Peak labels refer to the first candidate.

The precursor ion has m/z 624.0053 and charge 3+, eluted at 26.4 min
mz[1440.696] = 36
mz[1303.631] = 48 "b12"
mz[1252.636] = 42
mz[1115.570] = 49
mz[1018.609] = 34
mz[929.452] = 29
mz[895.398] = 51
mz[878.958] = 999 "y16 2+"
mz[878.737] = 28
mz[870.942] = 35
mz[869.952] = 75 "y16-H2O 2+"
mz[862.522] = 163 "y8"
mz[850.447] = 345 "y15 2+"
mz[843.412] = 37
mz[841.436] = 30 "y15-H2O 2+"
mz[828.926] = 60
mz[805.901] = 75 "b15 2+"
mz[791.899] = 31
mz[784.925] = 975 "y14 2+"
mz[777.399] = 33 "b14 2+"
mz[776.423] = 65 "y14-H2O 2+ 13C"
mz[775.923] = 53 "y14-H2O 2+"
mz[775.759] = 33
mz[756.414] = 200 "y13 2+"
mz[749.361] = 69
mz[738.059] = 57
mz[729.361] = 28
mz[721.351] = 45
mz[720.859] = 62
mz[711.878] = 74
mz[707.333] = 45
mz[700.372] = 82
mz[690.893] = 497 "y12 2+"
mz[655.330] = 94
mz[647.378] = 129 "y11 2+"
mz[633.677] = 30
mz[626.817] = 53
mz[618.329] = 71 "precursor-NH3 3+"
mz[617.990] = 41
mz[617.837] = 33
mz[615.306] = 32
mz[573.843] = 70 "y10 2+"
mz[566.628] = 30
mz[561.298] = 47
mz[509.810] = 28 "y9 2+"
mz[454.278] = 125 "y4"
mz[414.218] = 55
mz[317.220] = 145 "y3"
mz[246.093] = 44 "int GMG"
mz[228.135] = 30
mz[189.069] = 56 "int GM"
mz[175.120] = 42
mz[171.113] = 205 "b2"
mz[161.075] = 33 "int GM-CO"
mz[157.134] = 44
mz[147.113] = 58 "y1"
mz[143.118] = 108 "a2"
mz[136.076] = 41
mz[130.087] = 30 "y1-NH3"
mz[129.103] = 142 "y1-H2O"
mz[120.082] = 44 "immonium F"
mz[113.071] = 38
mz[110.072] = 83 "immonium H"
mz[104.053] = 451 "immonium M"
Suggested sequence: LGMGMSFQRPPTIHGLK
Reliability: near certain
Error: +10.0 ppm | Intensity explained: 78% | Cleavages seen: 14 of 16 | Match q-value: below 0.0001 | Protein match: SUF system FeS assembly ATPase SufC, putative (DVU_1022, Q72DA7) | Residues: 78-94 | Species: Nitratidesulfovibrio vulgaris | Observed mass: 1868.994 Da | Stretches of unproven order: P10-T12

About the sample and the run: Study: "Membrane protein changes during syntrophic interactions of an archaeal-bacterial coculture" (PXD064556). Organisms in this study: Nitratidesulfovibrio vulgaris str. Hildenborough and Methanococcus maripaludis S2. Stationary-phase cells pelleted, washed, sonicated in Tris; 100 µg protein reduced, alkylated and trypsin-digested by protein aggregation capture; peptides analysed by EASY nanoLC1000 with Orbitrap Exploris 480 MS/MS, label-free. Sample details: material: whole cells; medium: CCMA medium, anaerobic, 37 °C; time: stationary phase. The peptides come from proteins digested with trypsin. Acquired on Orbitrap Exploris 480 with HCD.